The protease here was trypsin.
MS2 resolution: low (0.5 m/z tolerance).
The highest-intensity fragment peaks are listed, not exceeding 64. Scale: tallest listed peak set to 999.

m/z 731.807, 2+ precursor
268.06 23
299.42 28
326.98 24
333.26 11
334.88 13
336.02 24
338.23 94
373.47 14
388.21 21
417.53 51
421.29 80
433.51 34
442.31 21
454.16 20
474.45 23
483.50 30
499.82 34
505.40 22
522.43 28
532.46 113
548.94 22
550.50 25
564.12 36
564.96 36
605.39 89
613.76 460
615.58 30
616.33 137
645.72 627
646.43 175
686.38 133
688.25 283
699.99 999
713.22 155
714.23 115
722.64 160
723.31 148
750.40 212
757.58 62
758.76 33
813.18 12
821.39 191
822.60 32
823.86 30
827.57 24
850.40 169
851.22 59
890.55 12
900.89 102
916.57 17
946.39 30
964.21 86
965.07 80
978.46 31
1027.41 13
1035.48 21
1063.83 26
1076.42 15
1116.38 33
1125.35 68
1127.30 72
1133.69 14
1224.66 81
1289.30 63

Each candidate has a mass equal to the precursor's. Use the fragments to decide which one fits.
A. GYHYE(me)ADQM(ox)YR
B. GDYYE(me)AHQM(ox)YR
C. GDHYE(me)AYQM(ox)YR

The answer is B.

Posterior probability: 0.90
Fragment annotation: b3 at 336.02, y2 at 338.23, y9^2 at 645.72, b6 at 713.22, precursor-18^2 at 722.64, y5 at 750.40, y6 at 821.39, b7 at 850.40, b7+i at 851.22, y7-18 at 946.39, y7 at 964.21, b8 at 978.46, b9 at 1125.35